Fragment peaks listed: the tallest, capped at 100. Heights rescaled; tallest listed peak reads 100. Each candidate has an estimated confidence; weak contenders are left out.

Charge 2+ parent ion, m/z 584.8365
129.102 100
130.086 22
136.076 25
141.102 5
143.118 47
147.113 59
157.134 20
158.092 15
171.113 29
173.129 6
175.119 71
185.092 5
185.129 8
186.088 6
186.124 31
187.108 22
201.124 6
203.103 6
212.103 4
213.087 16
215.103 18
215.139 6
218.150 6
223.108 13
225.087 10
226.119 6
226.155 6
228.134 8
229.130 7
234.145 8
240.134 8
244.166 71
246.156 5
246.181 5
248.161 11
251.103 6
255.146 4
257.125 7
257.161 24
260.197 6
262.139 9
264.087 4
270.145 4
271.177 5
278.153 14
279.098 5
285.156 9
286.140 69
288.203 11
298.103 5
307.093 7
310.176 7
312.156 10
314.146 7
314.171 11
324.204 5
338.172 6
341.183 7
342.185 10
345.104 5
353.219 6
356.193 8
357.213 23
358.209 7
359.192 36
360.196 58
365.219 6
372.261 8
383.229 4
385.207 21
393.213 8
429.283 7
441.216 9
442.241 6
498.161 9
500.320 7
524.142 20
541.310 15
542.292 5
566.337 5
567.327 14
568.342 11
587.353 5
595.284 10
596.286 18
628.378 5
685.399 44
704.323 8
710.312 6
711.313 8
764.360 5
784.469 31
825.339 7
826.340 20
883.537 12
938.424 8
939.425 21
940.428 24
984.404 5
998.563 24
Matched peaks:
147.113 y1 +K
244.166 y2 +P
372.261 y3 +K
429.283 y4 +G
500.320 y5 +A
628.378 y6 +Q
685.399 y7 +G
784.469 y8 +V
883.537 y9 +V
998.563 y10 +D
171.113 b2 +AV
286.140 b3 +D
385.207 b4 +V
129.102 y1-H2O
130.086 y1-NH3
226.155 y2-H2O
143.118 a2
357.213 a4
257.125 internal-GQA
257.161 internal-AGK
285.156 internal-VGQ
314.146 internal-GQAG
314.171 internal-VDV
356.193 internal-VGQA
Potential peptides:
- AVDVVGQAGKPK: almost certain, 99%
Formula: C51H89N15O16 | Calculated mass: 1167.6612 Da | Error: -2.3 ppm | Intensity explained: 44% | Cleavages seen: 10 of 11 | Source protein: 26S proteasome non-ATPase regulatory subunit 2 (PSMD2, Q13200) | Taxon: Homo sapiens | Order not fixed by the main ion series: A1-V2

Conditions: Organism of origin: Homo sapiens. Conditions of this sample: clinical group: histologically normal; time: adult; material: CD4+ T cells; extract: basic reversed-phase peptide fractionation; method: basic reversed-phase fractionation, LTQ Orbitrap Elite; fraction: 03. The experiment used HCD for fragmentation.